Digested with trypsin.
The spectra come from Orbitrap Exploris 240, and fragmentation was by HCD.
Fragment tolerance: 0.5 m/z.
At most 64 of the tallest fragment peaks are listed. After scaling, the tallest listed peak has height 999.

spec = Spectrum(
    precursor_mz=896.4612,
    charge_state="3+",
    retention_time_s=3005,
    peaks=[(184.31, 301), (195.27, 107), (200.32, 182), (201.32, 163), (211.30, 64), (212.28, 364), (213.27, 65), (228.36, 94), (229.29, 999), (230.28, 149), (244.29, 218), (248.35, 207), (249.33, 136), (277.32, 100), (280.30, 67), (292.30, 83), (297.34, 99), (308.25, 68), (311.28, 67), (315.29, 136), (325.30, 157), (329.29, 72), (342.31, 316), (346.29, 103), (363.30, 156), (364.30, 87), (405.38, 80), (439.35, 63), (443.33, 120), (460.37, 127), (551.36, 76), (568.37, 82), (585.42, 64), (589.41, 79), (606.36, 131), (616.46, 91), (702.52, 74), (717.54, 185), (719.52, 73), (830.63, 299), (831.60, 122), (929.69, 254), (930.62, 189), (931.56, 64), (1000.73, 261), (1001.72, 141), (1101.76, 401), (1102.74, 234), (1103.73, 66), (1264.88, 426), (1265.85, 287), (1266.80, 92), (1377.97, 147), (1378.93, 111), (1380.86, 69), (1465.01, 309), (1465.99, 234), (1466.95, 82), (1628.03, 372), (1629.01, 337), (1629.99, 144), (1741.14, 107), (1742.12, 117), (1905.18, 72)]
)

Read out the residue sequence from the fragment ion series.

The precursor at m/z 896.4612 with charge 3+ has a neutral mass of 2686.362 Da.

The y series is read from the C-terminus and starts from water plus a proton (19.018):
y2 248.35: +229.33 = a gap consistent with D + N, or K/Q + T
y3 363.30: +114.95 = D
y4 460.37: +97.07 = P
y5 616.46: +156.09 = R
y6 717.54: +101.08 = T
y7 830.63: +113.09 = L/I
y8 929.69: +99.06 = V
y9 1000.73: +71.04 = A
y10 1101.76: +101.03 = T
y11 1264.88: +163.12 = Y
y12 1377.97: +113.09 = L/I
y13 1465.01: +87.04 = S
y14 1628.03: +163.02 = Y
y15 1741.14: +113.11 = L/I
What remains between the final y ion and the whole peptide (MH+)? 946.23 = a gap (residues unknown)

Take a proton (1.007) as the start and read the b series from the N-terminus:
b2 229.29: +228.28 = a gap consistent with D + L/I, or E + V, or M + P, or N + N
b3 342.31: +113.02 = L/I
b5 585.42: +243.11 = a gap consistent with D + K/Q, or E + N, or G + W, or R + S

Given the precursor mass, the b ion at 585.42 and the y ion at 1741.14 break bonds that are 361.82 apart: a gap (residues unknown)

Putting the steps together: <228.28>L<243.11><361.82>LYSLYTAVLTRPD<229.33>. This is not a full sequence. L is written for L/I.

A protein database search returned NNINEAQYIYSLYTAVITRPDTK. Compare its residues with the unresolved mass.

228.28 = NN (calculated 228.086)
243.11 = NE (calculated 243.086)
361.82 = AQY (calculated 362.159)
229.33 = TK (calculated 229.143)
Whole peptide: calculated 2686.360 Da, measured 2686.362.

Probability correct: 99%
Peak labels: 229.29 [b2] | 1264.88 [y11] | 1101.76 [y10] | 1628.03 [y14] | 212.28 [b2-NH3] | 1629.01 [y14 isotope] | 342.31 [b3] | 1465.01 [y13] | 830.63 [y7] | 1265.85 [y11 isotope] | 1000.73 [y9] | 929.69 [y8] | 1465.99 [y13 isotope] | 1102.74 [y10 isotope] | 248.35 [y2] | 930.62 [y8 isotope] | 717.54 [y6] | 325.30 [b3-NH3] | 363.30 [y3] | 1377.97 [y12] | 1001.72 [y9 isotope] | 460.37 [y4] | 831.60 [y7 isotope] | 443.33 [y4-NH3] | 1742.12 [y15 isotope] | 1378.93 [y12 isotope] | 1741.14 [y15] | 346.29 [y3-NH3] | 616.46 [y5] | 568.37 [b5-NH3] | 551.36 [y10++] | 585.42 [b5] | 211.30 [b2-H2O] | 439.35 [b4-NH3]